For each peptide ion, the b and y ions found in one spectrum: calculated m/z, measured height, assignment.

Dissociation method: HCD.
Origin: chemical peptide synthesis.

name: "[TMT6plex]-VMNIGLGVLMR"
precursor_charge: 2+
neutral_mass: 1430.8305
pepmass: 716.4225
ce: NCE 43
masses: [175.119,306.159,329.239,419.243,460.279,518.312,574.322,575.333,687.406,688.417,744.428,745.439,857.512,858.523,914.533,972.566,1013.602,1103.606]
heights: [100,16,78,14,38,4,81,32,24,13,79,46,19,24,74,22,19,39]
annotation: ["y1","y2","b1","y3","b2","y4","b3","y5","b4","y6","b5","y7","b6","y8","b7","y9","b8","y10"]

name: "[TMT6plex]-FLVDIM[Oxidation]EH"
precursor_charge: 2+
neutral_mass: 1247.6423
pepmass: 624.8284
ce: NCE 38
masses: [156.077,285.119,377.239,432.155,490.323,545.239,589.391,704.418,817.502,964.538,1093.580]
heights: [100,15,17,6,25,3,19,100,30,6,4]
annotation: ["y1","y2","b1","y3","b2","y4","b3","b4","b5","b6","b7"]

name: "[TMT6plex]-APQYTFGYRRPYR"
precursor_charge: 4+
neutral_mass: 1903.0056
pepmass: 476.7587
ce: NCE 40
masses: [175.119,296.172,301.207,323.179,338.182,372.202,398.260,405.884,435.235,460.239,484.265,526.319,535.276,557.799,608.323,689.382,689.854,753.884,790.430]
heights: [29,1,100,1,1,2,8,2,16,3,4,41,5,7,8,5,7,3,1]
annotation: ["y1","y4++","b1","y7+++","y2","y8+++","b2","y9+++","y3","y10+++","y7++","b3","y12+++","y8++","y9++","b4","y10++","y11++","b5"]